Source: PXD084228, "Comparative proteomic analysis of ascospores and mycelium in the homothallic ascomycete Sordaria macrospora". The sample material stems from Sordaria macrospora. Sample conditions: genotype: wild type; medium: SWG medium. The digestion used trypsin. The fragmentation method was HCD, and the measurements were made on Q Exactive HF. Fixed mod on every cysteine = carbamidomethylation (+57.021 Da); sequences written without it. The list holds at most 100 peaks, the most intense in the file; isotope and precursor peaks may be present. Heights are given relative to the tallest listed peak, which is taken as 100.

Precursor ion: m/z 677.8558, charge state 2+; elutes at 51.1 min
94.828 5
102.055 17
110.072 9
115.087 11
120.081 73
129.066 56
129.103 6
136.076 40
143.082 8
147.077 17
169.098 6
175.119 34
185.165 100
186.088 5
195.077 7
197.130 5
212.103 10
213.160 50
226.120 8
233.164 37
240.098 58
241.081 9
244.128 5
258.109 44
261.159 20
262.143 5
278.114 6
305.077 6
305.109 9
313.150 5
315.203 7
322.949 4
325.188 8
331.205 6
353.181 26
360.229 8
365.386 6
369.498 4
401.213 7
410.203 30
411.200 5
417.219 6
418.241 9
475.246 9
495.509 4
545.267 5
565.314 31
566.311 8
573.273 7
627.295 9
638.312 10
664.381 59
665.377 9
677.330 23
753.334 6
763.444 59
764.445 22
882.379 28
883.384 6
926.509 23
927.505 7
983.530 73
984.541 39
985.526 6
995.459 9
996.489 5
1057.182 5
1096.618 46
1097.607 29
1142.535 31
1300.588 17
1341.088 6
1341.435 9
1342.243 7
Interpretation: VIFLEDYNVS(fo)K - fairly confident
PTMs: formylation on S10 | Elemental formula: C63H95N13O20 | Monoisotopic mass: 1353.6816 Da | Cleavages seen: 7 of 10 | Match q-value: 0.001 | From protein: Alpha-1,4 glucan phosphorylase (SMACR_09126, A0A8S8ZGG3) | Location: 697-707 | Species: Sordaria macrospora | Neutral mass: 1353.697 Da
Annotated peaks: 102.06 -> E immonium; 120.08 -> F immonium; 129.10 -> y1-H2O+; 136.08 -> Y immonium; 185.17 -> a2+; 213.16 -> b2+; 244.13 -> y2-H2O+; 262.14 -> y2+; 360.23 -> b3+; 475.25 -> y4+; 638.31 -> y5+; 753.33 -> y6+; 882.38 -> y7+; 883.38 -> y7+ M+1; 995.46 -> y8+; 1142.54 -> y9+